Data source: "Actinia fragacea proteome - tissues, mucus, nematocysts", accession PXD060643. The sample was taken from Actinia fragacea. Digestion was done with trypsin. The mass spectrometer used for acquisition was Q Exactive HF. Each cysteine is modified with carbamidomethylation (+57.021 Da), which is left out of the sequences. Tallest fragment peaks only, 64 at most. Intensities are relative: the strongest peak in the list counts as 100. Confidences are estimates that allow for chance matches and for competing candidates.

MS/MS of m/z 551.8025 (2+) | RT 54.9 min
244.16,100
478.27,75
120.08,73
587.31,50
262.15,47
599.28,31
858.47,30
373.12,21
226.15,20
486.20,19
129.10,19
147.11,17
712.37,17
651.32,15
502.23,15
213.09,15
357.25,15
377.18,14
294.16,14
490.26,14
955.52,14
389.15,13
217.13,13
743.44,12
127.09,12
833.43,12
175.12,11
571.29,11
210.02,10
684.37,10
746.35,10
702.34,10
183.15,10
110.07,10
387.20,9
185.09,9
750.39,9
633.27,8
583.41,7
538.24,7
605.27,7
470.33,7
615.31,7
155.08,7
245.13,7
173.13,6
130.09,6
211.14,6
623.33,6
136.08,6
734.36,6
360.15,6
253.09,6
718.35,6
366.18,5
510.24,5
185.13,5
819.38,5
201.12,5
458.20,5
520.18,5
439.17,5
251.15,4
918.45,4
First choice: FPDCILLPK (confident, 99%)
Mods: only the fixed ones; Cleavages seen: 8 of 8; Protein: Glutathione S-transferase DHAR1, mitochondrial-like (LOC116296503, A0A6P8HYC5); Neutral mass: 1101.590 Da; Residues whose order the peaks leave open: none
Identified fragments:
| m/z | ion |
|---|---|
| 147.11 | y1 |
| 244.16 | y2 |
| 357.25 | y3 |
| 470.33 | y4 |
| 583.41 | y5 |
| 743.44 | y6 |
| 858.47 | y7 |
| 955.52 | y8 |
| 478.27 | y8++ |
| 245.13 | b2 |
| 360.15 | b3 |
| 520.18 | b4 |
| 633.27 | b5 |
| 746.35 | b6 |
| 129.10 | y1-H2O |
| 130.09 | y1-NH3 |
| 226.15 | y2-H2O |
| 217.13 | a2 |
| 605.27 | a5 |
| 718.35 | a6 |
| 183.15 | int LP-CO |
| 185.09 | int PD-CO |
| 211.14 | int LP |
| 213.09 | int PD |
| 373.12 | int PDC |
| 387.20 | int CIL |
| 389.15 | int DCI |
| 486.20 | int PDCI |
| 502.23 | int DCIL |
| 599.28 | int PDCIL |
| 712.37 | int PDCILL |
| 120.08 | imm(F) |
Probably co-isolated: VWDHLVTVDPLDSR, charge 3, m/z 551.29; its peaks: y1 175.12, y2 262.15, y3 377.18, y4 490.26, b4 538.24, y5 587.31, b5 651.32, y6 702.34, b6 750.39